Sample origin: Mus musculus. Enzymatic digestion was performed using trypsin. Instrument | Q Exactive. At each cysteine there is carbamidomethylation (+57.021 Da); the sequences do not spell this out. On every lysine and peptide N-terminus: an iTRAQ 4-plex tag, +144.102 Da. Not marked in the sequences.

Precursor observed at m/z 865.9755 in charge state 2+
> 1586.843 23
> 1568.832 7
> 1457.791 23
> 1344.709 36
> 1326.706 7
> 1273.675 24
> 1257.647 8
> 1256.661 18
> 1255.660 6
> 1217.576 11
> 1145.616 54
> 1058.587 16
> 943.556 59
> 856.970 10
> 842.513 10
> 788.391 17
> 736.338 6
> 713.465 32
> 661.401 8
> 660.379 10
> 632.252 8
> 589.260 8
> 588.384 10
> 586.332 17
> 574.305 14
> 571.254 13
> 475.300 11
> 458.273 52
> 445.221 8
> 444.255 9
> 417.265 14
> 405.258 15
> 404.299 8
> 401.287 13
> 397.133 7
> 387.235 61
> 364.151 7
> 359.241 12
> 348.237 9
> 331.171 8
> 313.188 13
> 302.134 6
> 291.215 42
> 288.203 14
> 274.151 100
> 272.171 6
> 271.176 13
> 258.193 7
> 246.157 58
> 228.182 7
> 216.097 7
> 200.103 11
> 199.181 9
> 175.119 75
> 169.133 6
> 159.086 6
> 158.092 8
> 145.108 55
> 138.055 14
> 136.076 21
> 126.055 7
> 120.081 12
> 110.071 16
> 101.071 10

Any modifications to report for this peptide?
No, none to report.

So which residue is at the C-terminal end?
R, that is, arginine.

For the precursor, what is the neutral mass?
Computed: 1729.936 Da. Method: (m/z − 1.00728) × 2.

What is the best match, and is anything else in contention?
  ELAQSDTEAQILLR (99%)

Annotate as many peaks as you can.
imm(Q): 101.07
whole tag: 145.11
y1-NH3: 158.09
y1: 175.12
AQ internal: 200.10
QS internal: 216.10
a1: 246.16
y2-NH3: 271.18
b1: 274.15
y2: 288.20
TEA internal: 302.13
LAQ internal: 313.19
a2: 359.24
b2: 387.24
y3: 401.29
b3: 458.27
b4: 586.33
y6: 713.47
b6: 788.39
y7: 842.51
parent-H2O++: 856.97
y8: 943.56
y9: 1058.59
y10: 1145.62
b10: 1217.58
y11-H2O: 1255.66
y11: 1273.68
y12-H2O: 1326.71
y12: 1344.71
y13: 1457.79

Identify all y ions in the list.
y1, y2, y3, y6, y7, y8, y9, y10, y11, y12 and y13.

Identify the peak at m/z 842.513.
The annotation at m/z 842.513 is y7, which stands for the last 7 residues (EAQILLR), charge 1+.

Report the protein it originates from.
Outer dynein arm-docking complex subunit 1 (Odad1, Q3UX62), residues 203 to 216.